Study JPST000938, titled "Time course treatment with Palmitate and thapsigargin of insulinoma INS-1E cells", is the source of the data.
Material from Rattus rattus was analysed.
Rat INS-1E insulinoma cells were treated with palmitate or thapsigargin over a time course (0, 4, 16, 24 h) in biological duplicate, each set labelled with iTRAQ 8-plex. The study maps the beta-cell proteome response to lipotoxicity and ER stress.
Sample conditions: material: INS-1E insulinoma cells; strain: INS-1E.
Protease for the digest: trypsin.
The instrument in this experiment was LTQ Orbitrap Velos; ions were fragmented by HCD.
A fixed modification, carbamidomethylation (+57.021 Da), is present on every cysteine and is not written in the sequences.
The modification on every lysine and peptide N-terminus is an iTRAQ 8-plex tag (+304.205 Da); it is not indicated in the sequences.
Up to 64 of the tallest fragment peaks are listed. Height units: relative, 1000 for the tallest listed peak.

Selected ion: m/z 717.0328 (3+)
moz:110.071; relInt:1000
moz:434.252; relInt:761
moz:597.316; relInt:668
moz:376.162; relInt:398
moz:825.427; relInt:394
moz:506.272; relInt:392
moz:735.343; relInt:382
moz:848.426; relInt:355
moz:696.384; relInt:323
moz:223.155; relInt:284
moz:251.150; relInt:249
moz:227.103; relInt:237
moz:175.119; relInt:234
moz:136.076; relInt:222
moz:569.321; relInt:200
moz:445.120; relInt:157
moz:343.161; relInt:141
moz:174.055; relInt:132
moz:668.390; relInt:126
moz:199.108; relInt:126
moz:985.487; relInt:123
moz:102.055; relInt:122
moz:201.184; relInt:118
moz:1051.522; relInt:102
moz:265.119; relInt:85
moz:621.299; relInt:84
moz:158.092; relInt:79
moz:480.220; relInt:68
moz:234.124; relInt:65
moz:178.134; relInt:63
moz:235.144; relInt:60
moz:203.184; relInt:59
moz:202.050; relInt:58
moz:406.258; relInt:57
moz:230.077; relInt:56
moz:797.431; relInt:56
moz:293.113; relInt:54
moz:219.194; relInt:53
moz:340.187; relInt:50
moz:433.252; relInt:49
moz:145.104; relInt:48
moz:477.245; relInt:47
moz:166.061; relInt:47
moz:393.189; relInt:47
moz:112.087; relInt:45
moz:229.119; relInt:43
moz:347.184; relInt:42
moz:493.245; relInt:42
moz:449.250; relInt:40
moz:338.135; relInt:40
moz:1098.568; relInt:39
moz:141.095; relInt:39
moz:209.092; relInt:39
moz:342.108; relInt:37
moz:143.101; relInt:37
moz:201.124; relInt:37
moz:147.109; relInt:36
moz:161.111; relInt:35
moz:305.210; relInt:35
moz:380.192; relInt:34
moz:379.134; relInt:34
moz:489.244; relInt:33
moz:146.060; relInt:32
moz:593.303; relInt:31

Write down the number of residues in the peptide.
Its length is 14 residues.

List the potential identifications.
EYVEPELHINDLW[+31.9898]R - 0.90

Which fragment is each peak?
102.055 imm. E, 110.071 imm. H, 112.087 imm. R-NH3, 136.076 imm. Y, 158.092 y1-NH3, 175.119 y1, 199.108 internal-EP-CO, 201.124 internal-VE-CO, 209.092 internal-EP-H2O, 223.155 internal-LH-CO, 227.103 internal-EP, 229.119 internal-VE, 230.077 internal-ND, 251.150 internal-LH, 305.210 intact tag, 340.187 internal-PEL, 343.161 internal-IND, 376.162 y2-NH3, 380.192 internal-ELH, 393.189 y2, 406.258 a1, 434.252 b1, 477.245 internal-PELH, 480.220 internal-HIND, 489.244 y3-NH3, 493.245 y7++, 506.272 y3, 569.321 a2, 597.316 b2, 621.299 y4, 668.390 a3, 696.384 b3, 735.343 y5, 797.431 a4, 825.427 b4, 848.426 y6, 985.487 y7, 1051.522 b6, 1098.568 y8

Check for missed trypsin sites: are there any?
Zero missed sites.

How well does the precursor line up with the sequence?
The deviation from the calculated m/z of 717.0338 is -1.3 ppm.

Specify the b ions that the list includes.
b1, b2, b3, b4 and b6.